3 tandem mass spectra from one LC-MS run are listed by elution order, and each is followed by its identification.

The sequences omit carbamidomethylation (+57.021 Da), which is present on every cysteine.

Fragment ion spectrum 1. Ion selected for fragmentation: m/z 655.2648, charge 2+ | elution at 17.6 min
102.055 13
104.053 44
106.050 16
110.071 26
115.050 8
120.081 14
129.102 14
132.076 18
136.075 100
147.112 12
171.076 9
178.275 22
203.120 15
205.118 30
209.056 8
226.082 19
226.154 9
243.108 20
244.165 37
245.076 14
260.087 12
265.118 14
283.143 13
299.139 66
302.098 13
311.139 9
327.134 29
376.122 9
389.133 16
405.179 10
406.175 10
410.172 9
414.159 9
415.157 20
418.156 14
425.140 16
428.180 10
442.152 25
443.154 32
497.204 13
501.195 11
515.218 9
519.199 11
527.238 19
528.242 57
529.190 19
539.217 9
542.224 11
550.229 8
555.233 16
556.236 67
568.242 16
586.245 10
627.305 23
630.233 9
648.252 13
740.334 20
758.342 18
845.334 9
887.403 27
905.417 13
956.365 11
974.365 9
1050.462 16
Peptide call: YYTSASGDEMVS
Confidence: almost certain
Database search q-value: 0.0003 | Protein's organism: Homo sapiens | Precursor neutral mass: 1308.515 Da | Specificity: one end was not made by the enzyme
Peak assignments:
102.055 13 imm. E
104.053 44 imm. M
106.050 16 y1
110.071 26 unknown
115.050 8 unknown
120.081 14 unknown
129.102 14 unknown
132.076 18 unknown
136.075 100 imm. Y
147.112 12 unknown
171.076 9 unknown
178.275 22 unknown
203.120 15 unknown
205.118 30 y2
209.056 8 unknown
226.082 19 unknown
226.154 9 unknown
243.108 20 unknown
244.165 37 unknown
245.076 14 unknown
260.087 12 int(SGD)
265.118 14 unknown
283.143 13 unknown
299.139 66 a2
302.098 13 int(GDE)
311.139 9 unknown
327.134 29 b2
376.122 9 unknown
389.133 16 unknown
405.179 10 unknown
406.175 10 unknown
410.172 9 b3-18
414.159 9 unknown
415.157 20 unknown
418.156 14 unknown
425.140 16 unknown
428.180 10 b3
442.152 25 unknown
443.154 32 unknown
497.204 13 b4-18
501.195 11 unknown
515.218 9 b4
519.199 11 unknown
527.238 19 unknown
528.242 57 unknown
529.190 19 unknown
539.217 9 unknown
542.224 11 unknown
550.229 8 unknown
555.233 16 unknown
556.236 67 unknown
568.242 16 b5-18
586.245 10 b5
627.305 23 unknown
630.233 9 unknown
648.252 13 unknown
740.334 20 unknown
758.342 18 unknown
845.334 9 b8
887.403 27 unknown
905.417 13 unknown
956.365 11 b9-18
974.365 9 b9
1050.462 16 unknown

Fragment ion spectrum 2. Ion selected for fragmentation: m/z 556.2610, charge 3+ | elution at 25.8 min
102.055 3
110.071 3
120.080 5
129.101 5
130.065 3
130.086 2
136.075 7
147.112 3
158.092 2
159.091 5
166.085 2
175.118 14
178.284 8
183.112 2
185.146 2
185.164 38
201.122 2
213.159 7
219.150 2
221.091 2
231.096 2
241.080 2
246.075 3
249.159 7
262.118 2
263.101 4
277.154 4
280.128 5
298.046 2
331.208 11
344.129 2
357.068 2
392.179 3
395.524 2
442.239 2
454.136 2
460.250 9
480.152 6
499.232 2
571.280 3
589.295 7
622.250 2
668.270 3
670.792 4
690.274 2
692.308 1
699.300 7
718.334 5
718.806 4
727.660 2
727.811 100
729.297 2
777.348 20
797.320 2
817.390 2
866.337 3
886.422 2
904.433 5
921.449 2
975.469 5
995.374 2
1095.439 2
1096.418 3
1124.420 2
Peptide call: LVGGPMDASVEEEGVR with a sodium ion in place of a proton (+21.982 Da) (unlocalised)
Confidence: highly likely
Protein's organism: Homo sapiens | Precursor neutral mass: 1665.761 Da
Peak assignments:
102.055 3 imm. E
110.071 3 unknown
120.080 5 unknown
129.101 5 unknown
130.065 3 unknown
130.086 2 unknown
136.075 7 unknown
147.112 3 unknown
158.092 2 y1-17
159.091 5 unknown
166.085 2 unknown
175.118 14 y1
178.284 8 unknown
183.112 2 unknown
185.146 2 unknown
185.164 38 a2
201.122 2 unknown
213.159 7 b2
219.150 2 unknown
221.091 2 unknown
231.096 2 unknown
241.080 2 unknown
246.075 3 unknown
249.159 7 unknown
262.118 2 unknown
263.101 4 unknown
277.154 4 unknown
280.128 5 unknown
298.046 2 unknown
331.208 11 y3
344.129 2 unknown
357.068 2 unknown
392.179 3 unknown
395.524 2 unknown
442.239 2 y4-18
454.136 2 unknown
460.250 9 y4
480.152 6 unknown
499.232 2 unknown
571.280 3 y5-18
589.295 7 y5
622.250 2 unknown
668.270 3 unknown
670.792 4 y12^2
690.274 2 unknown
692.308 1 b7
699.300 7 y13^2
718.334 5 y6
718.806 4 y14-18^2
727.660 2 unknown
727.811 100 y14^2
729.297 2 unknown
777.348 20 y15^2
797.320 2 unknown
817.390 2 unknown
866.337 3 unknown
886.422 2 y8-18
904.433 5 y8
921.449 2 unknown
975.469 5 y9
995.374 2 unknown
1095.439 2 unknown
1096.418 3 unknown
1124.420 2 unknown

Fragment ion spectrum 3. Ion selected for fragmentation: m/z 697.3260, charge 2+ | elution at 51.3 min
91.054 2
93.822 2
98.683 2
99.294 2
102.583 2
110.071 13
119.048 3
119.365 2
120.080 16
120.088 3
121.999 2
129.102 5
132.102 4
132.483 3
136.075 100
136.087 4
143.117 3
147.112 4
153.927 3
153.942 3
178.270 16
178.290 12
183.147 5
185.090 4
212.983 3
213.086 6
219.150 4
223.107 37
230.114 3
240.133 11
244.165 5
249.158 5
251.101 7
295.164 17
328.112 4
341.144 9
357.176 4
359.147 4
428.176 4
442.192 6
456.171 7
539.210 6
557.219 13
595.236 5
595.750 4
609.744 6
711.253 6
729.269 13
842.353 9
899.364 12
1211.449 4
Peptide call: DPDQTDGLGLSYL
Confidence: almost certain
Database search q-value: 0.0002 | Protein's organism: Homo sapiens | Precursor neutral mass: 1392.637 Da | Specificity: one end was not made by the enzyme
Peak assignments:
91.054 2 unknown
93.822 2 unknown
98.683 2 unknown
99.294 2 unknown
102.583 2 unknown
110.071 13 unknown
119.048 3 unknown
119.365 2 unknown
120.080 16 unknown
120.088 3 unknown
121.999 2 unknown
129.102 5 unknown
132.102 4 y1
132.483 3 unknown
136.075 100 imm. Y
136.087 4 unknown
143.117 3 unknown
147.112 4 unknown
153.927 3 unknown
153.942 3 unknown
178.270 16 unknown
178.290 12 unknown
183.147 5 unknown
185.090 4 a2
212.983 3 unknown
213.086 6 b2
219.150 4 unknown
223.107 37 int(SY-28)
230.114 3 int(QT)
240.133 11 unknown
244.165 5 unknown
249.158 5 unknown
251.101 7 int(SY)
295.164 17 y2
328.112 4 b3
341.144 9 int(PDQ)
357.176 4 unknown
359.147 4 unknown
428.176 4 a4
442.192 6 int(PDQT)
456.171 7 b4
539.210 6 b5-18
557.219 13 b5
595.236 5 unknown
595.750 4 unknown
609.744 6 unknown
711.253 6 b7-18
729.269 13 b7
842.353 9 b8
899.364 12 b9
1211.449 4 unknown

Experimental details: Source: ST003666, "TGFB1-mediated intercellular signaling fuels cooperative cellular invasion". The material is from Homo sapiens. The study asks how leader and follower cell subpopulations, isolated from a collectively invading cancer cell population by image-guided selection (SaGA), communicate during cooperative invasion. Conditioned media from the two subpopulations were compared by label-free proteomics to define differences in their secreted proteins. The digestion used trypsin. Fragment spectra were generated by HCD and measured on Thermo Orbitrap Fusion Lumos Tribrid.